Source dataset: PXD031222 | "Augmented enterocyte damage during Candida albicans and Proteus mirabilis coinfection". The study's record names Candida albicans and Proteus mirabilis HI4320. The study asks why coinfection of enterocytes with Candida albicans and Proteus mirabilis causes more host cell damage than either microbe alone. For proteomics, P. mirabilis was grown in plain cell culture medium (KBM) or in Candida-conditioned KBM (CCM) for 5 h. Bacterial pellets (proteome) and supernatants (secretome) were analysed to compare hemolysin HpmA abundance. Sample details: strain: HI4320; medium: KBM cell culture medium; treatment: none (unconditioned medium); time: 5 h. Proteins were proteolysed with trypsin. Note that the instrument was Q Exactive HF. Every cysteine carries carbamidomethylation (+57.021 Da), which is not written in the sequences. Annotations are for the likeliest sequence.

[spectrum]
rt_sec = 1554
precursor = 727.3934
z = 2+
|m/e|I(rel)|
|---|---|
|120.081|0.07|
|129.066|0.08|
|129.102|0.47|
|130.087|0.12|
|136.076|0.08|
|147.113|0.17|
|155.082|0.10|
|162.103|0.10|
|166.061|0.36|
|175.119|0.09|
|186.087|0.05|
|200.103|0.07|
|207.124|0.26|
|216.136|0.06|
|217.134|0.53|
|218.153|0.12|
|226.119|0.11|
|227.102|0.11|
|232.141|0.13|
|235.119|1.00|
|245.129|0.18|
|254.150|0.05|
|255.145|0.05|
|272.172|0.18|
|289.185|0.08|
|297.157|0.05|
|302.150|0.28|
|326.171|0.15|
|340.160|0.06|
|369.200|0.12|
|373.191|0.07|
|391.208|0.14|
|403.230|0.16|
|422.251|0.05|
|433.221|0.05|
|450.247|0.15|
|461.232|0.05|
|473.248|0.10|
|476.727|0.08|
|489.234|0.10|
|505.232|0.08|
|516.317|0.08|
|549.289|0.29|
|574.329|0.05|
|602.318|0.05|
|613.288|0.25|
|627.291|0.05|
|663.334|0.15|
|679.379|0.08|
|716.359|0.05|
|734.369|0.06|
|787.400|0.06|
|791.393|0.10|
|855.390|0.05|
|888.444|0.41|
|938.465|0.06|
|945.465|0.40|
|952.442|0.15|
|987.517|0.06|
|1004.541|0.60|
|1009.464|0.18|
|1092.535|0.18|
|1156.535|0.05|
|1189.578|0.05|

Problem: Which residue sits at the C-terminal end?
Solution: Lysine (K)

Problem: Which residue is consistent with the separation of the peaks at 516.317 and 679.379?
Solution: The residue mass of tyrosine (Y) is 163.063, which matches the gap of 163.062.

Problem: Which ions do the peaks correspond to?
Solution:
* 147.113 = y1 +K
* 218.153 = y2 +A
* 289.185 = y3 +A
* 403.230 = y4 +N
* 516.317 = y5 +L
* 679.379 = y6 +Y
* 1004.541 = y9 +PEV
* 216.136 = b2 +SK
* 450.247 = b4 +PH
* 938.465 = b8
* 129.102 = y1-H2O
* 130.087 = y1-NH3
* 987.517 = y9-NH3
* 433.221 = b4-NH3
* 461.232 = b8-NH3(2+)
* 422.251 = a4
* 136.076 = imm(Y)

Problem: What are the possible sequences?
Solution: SKPHPEVYLNAAK, probability 99%